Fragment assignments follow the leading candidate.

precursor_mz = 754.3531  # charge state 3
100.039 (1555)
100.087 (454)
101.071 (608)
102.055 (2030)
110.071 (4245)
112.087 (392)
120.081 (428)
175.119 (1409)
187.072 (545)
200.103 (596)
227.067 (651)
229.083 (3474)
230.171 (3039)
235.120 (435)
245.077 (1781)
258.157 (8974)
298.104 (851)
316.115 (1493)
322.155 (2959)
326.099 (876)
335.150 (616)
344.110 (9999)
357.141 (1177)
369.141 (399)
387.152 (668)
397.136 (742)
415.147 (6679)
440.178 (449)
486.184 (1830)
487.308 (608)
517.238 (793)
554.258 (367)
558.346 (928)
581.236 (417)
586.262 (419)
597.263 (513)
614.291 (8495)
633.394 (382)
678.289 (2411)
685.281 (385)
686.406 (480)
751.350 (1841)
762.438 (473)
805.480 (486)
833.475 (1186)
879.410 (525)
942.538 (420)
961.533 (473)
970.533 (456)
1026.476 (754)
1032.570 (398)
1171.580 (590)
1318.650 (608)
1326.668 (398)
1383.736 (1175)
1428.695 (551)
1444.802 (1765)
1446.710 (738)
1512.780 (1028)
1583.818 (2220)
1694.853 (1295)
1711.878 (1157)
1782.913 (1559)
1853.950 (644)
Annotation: 100.039 = b1+; 101.071 = Imm-Q; 102.055 = Imm-E; 110.071 = Imm-H; 112.087 = Imm-R-NH3; 120.081 = Imm-F; 175.119 = y1+; 187.072 = DA internal; 200.103 = AQ internal; 227.067 = ED-H2O internal; 229.083 = b2+; 230.171 = whole tag; 235.120 = HP internal; 245.077 = ED internal; 258.157 = y2-CH4SO+; 316.115 = a3+; 322.155 = y2+; 326.099 = b3-H2O+; 344.110 = b3+; 357.141 = PGSD internal; 387.152 = a4+; 397.136 = b4-H2O+; 415.147 = b4+; 486.184 = b5+; 487.308 = EK(+229.16) internal; 517.238 = y5-CH4SO+; 558.346 = AEK(+229.16) internal; 581.236 = y5+; 614.291 = y6-CH4SO+; 633.394 = K(+229.16)FQ internal; 678.289 = y6+; 685.281 = b7+; 686.406 = QAEK(+229.16) internal; 751.350 = y7-CH4SO+; 762.438 = EK(+229.16)FQ internal; 879.410 = y8-CH4SO+; 1026.476 = y9-CH4SO+; 1171.580 = b9+; 1318.650 = b10+; 1383.736 = y10-CH4SO+; 1428.695 = b11-H2O+; 1446.710 = b11+; 1512.780 = y11-CH4SO+; 1583.818 = y12-CH4SO+; 1711.878 = y13-CH4SO+; 1782.913 = y14-CH4SO+; 1853.950 = y15-CH4SO+
Best candidate: (+42.01)-GEDAAQAEK(+229.16)FQHPGSDM(+15.99)R [firm]
Monoisotopic mass: 2260.0381 Da
Error: -0.3 ppm
Share of listed intensity explained: 89%
Backbone bonds with an ion: 13 of 17
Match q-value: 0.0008
Protein match: Caveolae-associated protein 2 (CAVIN2, O95810)
Location: 2-19
Organism: Homo sapiens
Neutral mass: 2260.037 Da
Residues the ladder does not order: Q6-A7, E8-K9, G14-D16

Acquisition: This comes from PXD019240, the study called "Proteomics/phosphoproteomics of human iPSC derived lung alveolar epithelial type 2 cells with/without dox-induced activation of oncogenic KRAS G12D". The sample material stems from Homo sapiens. The sample: strain: iPSC line with NKX2-1 GFP and SFTPC tdTomato reporters; material: iPSC-derived alveolar epithelial type 2 cells; genotype: doxycycline-inducible KRAS G12D in AAVS1; extract: whole proteome; tmt mix: doxycycline vs vehicle. Protein digestion was performed with trypsin. Instrument | Q Exactive HF-X. Fragments with a clear isotope pattern were recalculated as singly charged ions.